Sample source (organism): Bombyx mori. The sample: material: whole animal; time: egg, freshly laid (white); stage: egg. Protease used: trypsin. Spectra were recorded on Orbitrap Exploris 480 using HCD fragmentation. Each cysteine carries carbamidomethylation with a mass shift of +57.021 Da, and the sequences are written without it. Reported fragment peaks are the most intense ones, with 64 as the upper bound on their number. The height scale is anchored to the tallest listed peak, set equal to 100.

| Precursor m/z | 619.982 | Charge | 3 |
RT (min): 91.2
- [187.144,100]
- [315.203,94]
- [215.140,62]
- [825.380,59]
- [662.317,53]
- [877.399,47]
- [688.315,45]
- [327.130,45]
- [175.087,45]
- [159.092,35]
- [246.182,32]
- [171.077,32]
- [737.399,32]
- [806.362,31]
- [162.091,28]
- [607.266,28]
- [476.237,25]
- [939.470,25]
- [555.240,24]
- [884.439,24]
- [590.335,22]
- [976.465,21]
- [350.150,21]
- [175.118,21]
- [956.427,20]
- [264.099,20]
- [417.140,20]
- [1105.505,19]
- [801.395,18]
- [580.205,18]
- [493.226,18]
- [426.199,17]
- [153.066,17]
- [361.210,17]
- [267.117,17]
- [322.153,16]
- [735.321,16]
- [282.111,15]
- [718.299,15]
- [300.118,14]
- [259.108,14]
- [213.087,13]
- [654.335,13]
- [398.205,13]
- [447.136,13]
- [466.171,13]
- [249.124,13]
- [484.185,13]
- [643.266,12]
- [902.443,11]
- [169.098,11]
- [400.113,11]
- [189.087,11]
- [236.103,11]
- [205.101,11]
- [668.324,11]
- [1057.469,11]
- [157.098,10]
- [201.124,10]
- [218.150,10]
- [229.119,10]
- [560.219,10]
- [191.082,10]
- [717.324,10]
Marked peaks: 493.226: y3 +CWK | 607.266: y4 +N | 735.321: y5 +Q | 806.362: y6 +A | 877.399: y7 +A | 976.465: y8 +V | 1105.505: y9 +E | 717.324: y12++ +DNV | 215.140: b2 +TI | 654.335: b6 | 718.299: y5-NH3 | 187.144: a2 | 327.130: internal PDN | 426.199: internal PDNV | 555.240: internal PDNVE | 159.092: immonium W
Putative IDs: {"TIIPDNVEVAAQNCWK": 0.90}
Calculated mass: 1856.9091 Da; Bonds covered: 10 of 15; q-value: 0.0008; Neutral mass: 1856.924 Da; Residues the ladder does not order: T1-I2, I3-P4, D5-N6, C14-K16
Probable second peptide in the scan: KITDDDLTMYWDDVK (3+, m/z 619.96): 246.182: y2 | 361.210: y3 | 476.237: y4 | 662.317: y5 | 688.315: b6 | 801.395: b7 | 825.380: y6 | 902.443: b8 | 1057.469: y8